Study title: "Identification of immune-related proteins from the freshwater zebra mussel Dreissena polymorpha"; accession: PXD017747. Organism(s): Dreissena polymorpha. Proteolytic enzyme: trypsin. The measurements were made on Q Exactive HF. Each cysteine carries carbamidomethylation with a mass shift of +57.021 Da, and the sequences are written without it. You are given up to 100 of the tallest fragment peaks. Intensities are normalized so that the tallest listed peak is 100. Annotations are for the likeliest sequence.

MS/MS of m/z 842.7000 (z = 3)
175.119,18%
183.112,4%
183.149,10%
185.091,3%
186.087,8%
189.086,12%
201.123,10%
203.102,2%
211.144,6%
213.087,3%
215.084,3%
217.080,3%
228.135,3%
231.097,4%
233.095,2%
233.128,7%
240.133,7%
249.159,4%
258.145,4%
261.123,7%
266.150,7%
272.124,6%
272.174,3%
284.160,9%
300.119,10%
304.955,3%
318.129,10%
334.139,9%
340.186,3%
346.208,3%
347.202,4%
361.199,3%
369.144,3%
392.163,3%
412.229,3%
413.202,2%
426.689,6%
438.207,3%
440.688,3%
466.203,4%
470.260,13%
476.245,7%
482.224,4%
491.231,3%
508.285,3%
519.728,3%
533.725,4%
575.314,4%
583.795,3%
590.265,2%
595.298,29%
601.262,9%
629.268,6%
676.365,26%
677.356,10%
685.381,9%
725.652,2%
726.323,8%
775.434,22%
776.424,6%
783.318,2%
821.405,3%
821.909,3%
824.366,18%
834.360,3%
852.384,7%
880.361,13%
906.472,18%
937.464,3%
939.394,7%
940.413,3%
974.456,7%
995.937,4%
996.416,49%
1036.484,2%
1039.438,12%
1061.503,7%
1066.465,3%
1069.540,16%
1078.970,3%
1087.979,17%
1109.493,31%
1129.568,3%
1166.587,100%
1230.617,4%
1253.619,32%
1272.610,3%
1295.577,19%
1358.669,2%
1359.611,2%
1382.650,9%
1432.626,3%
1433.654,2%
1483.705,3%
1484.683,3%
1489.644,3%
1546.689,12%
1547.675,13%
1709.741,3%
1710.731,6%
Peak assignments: 175.119 is y1, 189.086 is b2, 272.124 is int. PSS, 334.139 is b3-H2O, 361.199 is y2, 466.203 is int. PSSGH, 491.231 is y3-NH3, 595.298 is y4, 629.268 is int. PSSGHY, 725.652 is y19 3+, 824.366 is y6, 939.394 is y7, 995.937 is y17 2+, 996.416 is y8, 1039.438 is y18 2+, 1078.970 is y19-H2O 2+, 1087.979 is y19 2+, 1109.493 is y9, 1295.577 is y10, 1432.626 is y11, 1489.644 is y12, 1546.689 is y13, 1709.741 is y14
Candidates: {"STYPSSGHYGGHWLGDNDSFWR": 0.99}
Formula: C114H148N32O35
Error: -0.1 ppm
Intensity explained: 32%
Cleavages seen: 16 of 21
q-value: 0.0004
Protein: Maltase (DPMN_083432, A0A9D3Y8W0)
Position in protein: 2488-2509
Measured neutral mass: 2525.078 Da
Order taken from the database: S1-T2, S6-H8, N17-D18, S19-F20
Likely also present: LSTESPYMVTVETAR/2 at m/z 842.42, with 201.123 is b2, 347.202 is y3, 476.245 is y4, 575.314 is y5, 676.365 is y6, 775.434 is y7, 906.472 is y8, 1166.587 is y10, 1253.619 is y11, 1382.650 is y12, 1483.705 is y13